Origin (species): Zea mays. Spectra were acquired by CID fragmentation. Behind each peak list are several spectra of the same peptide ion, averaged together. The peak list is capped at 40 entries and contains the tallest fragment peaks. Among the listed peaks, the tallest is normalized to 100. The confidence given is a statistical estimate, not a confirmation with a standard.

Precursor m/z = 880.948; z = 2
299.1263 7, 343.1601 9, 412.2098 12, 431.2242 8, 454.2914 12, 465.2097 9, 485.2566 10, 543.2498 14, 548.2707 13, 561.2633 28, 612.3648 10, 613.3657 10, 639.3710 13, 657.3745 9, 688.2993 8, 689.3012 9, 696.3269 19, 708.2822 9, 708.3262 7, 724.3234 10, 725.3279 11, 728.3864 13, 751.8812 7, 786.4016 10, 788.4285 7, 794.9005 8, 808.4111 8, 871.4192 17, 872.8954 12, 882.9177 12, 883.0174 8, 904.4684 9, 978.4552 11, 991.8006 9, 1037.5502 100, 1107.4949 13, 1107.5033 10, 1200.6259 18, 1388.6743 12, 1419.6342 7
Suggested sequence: ATSLGMYPNVDGTPIPK
Match confidence: 90%
Next best: n/a
Explained intensity: 48%
Bond coverage: 6 of 16
Residues the ladder does not order: A1-T2, S3-L4, G5-M6, P8-D11, G12-T13, P14-K17
What each peak is: 1037.5502: y10, 561.2633: b6, 696.3269: a7, 1200.6259: y11, 543.2498: b6-H2O, 454.2914: y4, 412.2098: b5-H2O, 1388.6743: y13, 724.3234: b7, 612.3648: y6, 465.2097: int. LGMY, 794.9005: y15 2+